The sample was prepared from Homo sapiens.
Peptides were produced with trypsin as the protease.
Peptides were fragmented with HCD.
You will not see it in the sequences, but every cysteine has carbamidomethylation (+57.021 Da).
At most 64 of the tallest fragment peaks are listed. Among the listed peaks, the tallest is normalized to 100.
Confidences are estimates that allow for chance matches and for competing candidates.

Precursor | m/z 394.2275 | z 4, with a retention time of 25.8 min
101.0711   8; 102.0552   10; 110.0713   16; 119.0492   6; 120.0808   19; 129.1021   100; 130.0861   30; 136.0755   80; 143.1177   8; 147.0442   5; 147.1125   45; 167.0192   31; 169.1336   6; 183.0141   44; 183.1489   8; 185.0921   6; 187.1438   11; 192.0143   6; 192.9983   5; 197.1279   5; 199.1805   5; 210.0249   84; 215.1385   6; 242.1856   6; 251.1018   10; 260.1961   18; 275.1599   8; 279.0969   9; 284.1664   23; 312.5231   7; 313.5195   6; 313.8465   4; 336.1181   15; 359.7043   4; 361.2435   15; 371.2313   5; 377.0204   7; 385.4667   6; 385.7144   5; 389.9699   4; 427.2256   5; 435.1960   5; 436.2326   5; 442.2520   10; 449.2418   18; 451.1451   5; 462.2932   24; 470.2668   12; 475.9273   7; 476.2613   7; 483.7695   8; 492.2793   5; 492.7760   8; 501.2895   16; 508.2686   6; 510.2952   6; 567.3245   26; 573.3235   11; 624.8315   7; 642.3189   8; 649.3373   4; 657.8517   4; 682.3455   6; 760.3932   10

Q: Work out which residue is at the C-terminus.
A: Lysine, K.

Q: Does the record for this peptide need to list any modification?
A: No.

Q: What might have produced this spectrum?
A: IKELRENTQTTIK [99%]

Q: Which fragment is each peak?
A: Q immonium at 101.07 | E immonium at 102.06 | y1-H2O at 129.10 | y1-NH3 at 130.09 | y1 at 147.11 | b2 at 242.19 | y2 at 260.20 | y3 at 361.24 | b3 at 371.23 | precursor-NH3++++ at 389.97 | b7++ at 442.25 | y4 at 462.29 | b8-H2O++ at 483.77 | b8++ at 492.78 | y5-NH3 at 573.32 | b11-NH3++ at 649.34 | b11++ at 657.85

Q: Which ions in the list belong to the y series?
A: y1, y2, y3 and y4.

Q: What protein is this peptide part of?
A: Heterogeneous nuclear ribonucleoprotein K (HNRNPK, P61978), residues 167 to 179.